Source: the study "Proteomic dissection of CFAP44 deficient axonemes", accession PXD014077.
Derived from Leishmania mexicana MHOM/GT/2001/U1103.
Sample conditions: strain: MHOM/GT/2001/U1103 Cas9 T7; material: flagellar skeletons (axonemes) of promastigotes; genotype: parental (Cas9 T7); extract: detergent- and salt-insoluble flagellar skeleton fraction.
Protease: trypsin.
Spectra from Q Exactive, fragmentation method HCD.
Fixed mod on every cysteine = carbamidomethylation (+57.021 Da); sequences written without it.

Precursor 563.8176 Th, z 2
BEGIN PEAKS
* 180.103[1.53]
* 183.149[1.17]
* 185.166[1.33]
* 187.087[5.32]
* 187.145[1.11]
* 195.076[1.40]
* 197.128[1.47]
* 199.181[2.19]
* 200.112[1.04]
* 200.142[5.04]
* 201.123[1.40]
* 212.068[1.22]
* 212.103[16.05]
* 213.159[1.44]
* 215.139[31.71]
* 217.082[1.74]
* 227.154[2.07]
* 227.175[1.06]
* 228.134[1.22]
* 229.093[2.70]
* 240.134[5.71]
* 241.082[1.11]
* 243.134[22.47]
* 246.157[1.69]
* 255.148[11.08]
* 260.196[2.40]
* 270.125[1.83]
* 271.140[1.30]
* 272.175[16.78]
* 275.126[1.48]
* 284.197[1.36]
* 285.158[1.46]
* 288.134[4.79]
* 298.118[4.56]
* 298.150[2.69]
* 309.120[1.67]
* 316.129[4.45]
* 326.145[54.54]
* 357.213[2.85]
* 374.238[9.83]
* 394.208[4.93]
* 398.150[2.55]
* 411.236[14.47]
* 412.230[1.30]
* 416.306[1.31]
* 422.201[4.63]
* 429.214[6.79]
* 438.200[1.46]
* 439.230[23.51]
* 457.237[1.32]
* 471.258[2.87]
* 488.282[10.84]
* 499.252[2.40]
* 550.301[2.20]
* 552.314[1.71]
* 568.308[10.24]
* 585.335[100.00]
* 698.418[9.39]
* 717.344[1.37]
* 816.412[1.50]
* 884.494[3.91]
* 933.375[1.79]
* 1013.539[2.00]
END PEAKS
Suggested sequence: IEWIPNNIK (prob. 0.99)
Theoretical neutral mass: 1125.6182 Da; Error: +2.1 ppm; Share of listed intensity explained: 73%; Cleavages seen: 7 of 8; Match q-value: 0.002; Specificity: one end was not made by the enzyme
Fragment ions: 212.103 is int(PN); 215.139 is a2; 228.134 is int(NI); 229.093 is int(NN); 243.134 is b2; 260.196 is y2; 288.134 is int(EW-CO); 298.118 is int(EW-H2O); 316.129 is int(EW); 326.145 is int(PNN); 357.213 is y3-NH3; 374.238 is y3; 429.214 is b3; 439.230 is int(IPNN); 471.258 is y4-NH3; 488.282 is y4; 568.308 is y5-NH3; 585.335 is y5; 698.418 is y6; 884.494 is y7; 1013.539 is y8